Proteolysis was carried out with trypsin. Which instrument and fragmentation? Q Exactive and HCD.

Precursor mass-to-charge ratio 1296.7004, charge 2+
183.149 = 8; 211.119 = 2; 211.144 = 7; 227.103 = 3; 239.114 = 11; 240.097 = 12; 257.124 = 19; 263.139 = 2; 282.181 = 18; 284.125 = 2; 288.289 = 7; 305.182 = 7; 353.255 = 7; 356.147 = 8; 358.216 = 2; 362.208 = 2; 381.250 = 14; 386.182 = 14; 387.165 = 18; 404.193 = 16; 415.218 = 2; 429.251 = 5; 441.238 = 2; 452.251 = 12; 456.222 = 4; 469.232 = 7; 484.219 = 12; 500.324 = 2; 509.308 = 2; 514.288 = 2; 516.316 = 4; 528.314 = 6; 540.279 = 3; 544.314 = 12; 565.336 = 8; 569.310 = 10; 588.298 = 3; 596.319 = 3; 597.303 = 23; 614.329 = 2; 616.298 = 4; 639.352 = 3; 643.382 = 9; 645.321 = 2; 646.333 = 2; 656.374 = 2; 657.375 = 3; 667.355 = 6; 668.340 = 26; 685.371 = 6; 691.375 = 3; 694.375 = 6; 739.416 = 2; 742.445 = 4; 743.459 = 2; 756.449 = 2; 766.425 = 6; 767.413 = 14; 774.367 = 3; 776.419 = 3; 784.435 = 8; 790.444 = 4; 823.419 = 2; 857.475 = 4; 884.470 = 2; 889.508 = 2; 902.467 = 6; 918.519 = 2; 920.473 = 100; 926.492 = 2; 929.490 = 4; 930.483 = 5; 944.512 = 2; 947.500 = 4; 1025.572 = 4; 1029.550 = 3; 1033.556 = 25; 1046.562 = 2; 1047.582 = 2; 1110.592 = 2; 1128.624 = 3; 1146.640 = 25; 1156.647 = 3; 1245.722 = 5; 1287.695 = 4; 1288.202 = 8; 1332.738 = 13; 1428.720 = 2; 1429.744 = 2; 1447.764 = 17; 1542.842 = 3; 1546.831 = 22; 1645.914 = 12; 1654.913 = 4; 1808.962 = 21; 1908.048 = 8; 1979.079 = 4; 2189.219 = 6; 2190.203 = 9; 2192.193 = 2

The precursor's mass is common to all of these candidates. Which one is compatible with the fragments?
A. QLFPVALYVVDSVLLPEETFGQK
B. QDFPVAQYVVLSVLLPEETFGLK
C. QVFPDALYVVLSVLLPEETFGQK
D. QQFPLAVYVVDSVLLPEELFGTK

D
The counts of b and y ions that match are 2 for A, 8 for B, 1 for C and 24 for D.

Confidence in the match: very high
Ion assignments:
int. PL-CO 183.149
int. PL 211.144
int. PE 227.103
b2-H2O 239.114
b2-NH3 240.097
b2 257.124
int. VY 263.139
int. PLA 282.181
y3 305.182
int. PEE 356.147
int. VYV 362.208
int. PLAV 381.250
b3-H2O 386.182
b3-NH3 387.165
b3 404.193
int. DSVL 415.218
int. FPLA 429.251
y4 452.251
int. LPEE 469.232
b4-NH3 484.219
int. PLAVY 544.314
y5 565.336
b5-H2O 596.319
b5-NH3 597.303
b5 614.329
int. PEELF 616.298
int. PLAVYV 643.382
a6 657.375
b6-H2O 667.355
b6-NH3 668.340
b6 685.371
y6 694.375
b7-H2O 766.425
b7-NH3 767.413
b7 784.435
y7 823.419
y8-H2O 902.467
y8 920.473
b8-H2O 929.490
b8-NH3 930.483
b8 947.500
b9-NH3 1029.550
y9 1033.556
b9 1046.562
b10-NH3 1128.624
y10 1146.640
y11 1245.722
precursor-H2O(2+) 1287.695
precursor-NH3(2+) 1288.202
y12 1332.738
b13-NH3 1429.744
y13 1447.764
y14 1546.831
y15 1645.914
b15-H2O 1654.913
y16 1808.962
y17 1908.048
y18 1979.079
y20 2189.219